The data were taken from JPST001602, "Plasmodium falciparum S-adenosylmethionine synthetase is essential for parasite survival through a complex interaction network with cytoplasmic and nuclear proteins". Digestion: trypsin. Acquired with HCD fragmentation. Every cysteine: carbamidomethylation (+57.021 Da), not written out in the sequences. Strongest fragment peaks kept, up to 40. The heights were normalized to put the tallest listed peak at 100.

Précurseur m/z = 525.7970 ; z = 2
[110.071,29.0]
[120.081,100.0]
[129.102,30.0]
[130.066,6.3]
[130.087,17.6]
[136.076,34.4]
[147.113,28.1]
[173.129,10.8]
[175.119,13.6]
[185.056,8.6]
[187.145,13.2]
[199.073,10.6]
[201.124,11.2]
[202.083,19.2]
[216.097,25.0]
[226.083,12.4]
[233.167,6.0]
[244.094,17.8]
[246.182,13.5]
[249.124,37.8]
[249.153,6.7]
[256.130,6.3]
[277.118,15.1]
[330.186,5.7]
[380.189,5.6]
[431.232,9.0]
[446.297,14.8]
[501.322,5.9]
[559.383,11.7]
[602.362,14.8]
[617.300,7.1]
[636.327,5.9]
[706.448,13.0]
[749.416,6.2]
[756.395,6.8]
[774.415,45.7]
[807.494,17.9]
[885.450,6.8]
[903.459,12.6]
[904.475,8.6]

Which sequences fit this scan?
  NETFISIVK 0.99

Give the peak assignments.
* 120.081 = immonium F
* 129.102 = y1-H2O
* 130.087 = y1-NH3
* 147.113 = y1
* 173.129 = int IS-CO
* 201.124 = int IS
* 216.097 = a2
* 226.083 = b2-H2O
* 244.094 = b2
* 246.182 = y2
* 249.124 = int TF
* 446.297 = y4
* 559.383 = y5
* 706.448 = y6
* 807.494 = y7
* 904.475 = b8

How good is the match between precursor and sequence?
The calculated m/z comes out at 525.7951, for an error of +3.6 ppm.

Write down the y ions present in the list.
y1, y2, y4, y5, y6 and y7.